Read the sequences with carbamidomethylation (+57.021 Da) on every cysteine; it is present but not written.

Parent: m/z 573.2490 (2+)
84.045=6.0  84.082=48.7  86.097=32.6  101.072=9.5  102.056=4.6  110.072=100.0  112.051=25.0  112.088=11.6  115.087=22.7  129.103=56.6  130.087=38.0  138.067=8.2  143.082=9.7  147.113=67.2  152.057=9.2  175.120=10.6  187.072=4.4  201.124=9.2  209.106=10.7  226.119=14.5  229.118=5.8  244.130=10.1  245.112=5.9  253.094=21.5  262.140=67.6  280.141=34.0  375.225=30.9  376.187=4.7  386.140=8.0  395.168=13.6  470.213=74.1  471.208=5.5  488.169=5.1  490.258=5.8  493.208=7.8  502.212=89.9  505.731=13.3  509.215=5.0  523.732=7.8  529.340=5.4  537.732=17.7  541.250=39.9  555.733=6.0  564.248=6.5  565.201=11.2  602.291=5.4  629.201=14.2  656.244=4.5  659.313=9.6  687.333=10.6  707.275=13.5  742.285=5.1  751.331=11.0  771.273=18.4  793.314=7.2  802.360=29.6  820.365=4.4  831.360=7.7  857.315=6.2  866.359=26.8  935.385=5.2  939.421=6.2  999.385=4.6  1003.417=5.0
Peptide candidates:
1. AAHDNM[+15.9949]DIDK 99%
Modified residues: oxidation on M6
Chemical formula: C45H72N14O19S
Precursor error: +1.4 ppm
Bond coverage: 9 of 9
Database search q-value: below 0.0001
Order not fixed by the main ion series: none
Annotated peaks:
- 84.08: imm. K-NH3
- 86.10: imm. L/I
- 110.07: imm. H
- 115.09: a2
- 129.10: y1-H2O
- 130.09: y1-NH3
- 143.08: b2
- 147.11: y1
- 201.12: internal-DI-CO
- 229.12: internal-DI
- 244.13: y2-H2O
- 245.11: y2-NH3
- 253.09: internal-HD
- 262.14: y2
- 280.14: b3
- 375.23: y3
- 386.14: b7(2+)
- 395.17: b4
- 470.21: y8-CH4SO(2+)
- 493.21: y8-H2O(2+)
- 502.21: y8(2+)
- 505.73: y9-CH4SO(2+)
- 509.22: b5
- 537.73: y9(2+)
- 541.25: p-CH4SO(2+)
- 564.25: p-H2O(2+)
- 656.24: b6
- 687.33: y6-CH4SO
- 707.28: b7-CH4SO
- 751.33: y6
- 771.27: b7
- 802.36: y7-CH4SO
- 820.37: b8-CH4SO
- 866.36: y7
- 935.39: b9-CH4SO
- 939.42: y8-CH4SO
- 999.39: b9
- 1003.42: y8

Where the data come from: Sample origin: Homo sapiens. Protease: trypsin. Frag. method: HCD.